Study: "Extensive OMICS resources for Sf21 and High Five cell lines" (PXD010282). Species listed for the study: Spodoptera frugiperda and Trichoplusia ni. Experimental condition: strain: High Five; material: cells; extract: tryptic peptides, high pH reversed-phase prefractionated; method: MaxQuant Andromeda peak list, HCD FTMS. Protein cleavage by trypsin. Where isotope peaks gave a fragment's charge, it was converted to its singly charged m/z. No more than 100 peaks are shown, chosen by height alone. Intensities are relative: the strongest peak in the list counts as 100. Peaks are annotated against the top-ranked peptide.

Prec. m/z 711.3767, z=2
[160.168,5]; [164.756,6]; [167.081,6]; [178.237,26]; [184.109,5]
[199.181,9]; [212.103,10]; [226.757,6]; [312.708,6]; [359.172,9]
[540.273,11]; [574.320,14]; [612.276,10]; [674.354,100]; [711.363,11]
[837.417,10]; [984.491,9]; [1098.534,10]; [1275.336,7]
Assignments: {"674.35": "y_6", "837.42": "y_7 +Y", "984.49": "y_8 +F", "1098.53": "y_9 +N", "199.18": "a_2", "184.11": "internal PN-CO", "212.10": "internal PN", "359.17": "internal PNF"}
Suggested sequence: IIPNFYPPFADK (probable, 90%)
Chemical formula: C71H100N14O17; Monoisotopic mass: 1420.7391 Da; Mass error: -0.2 ppm; Intensity explained: 60%; Cleavages seen: 4 of 11; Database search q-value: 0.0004; Order not shown by the fragments: I1-P3, P7-K12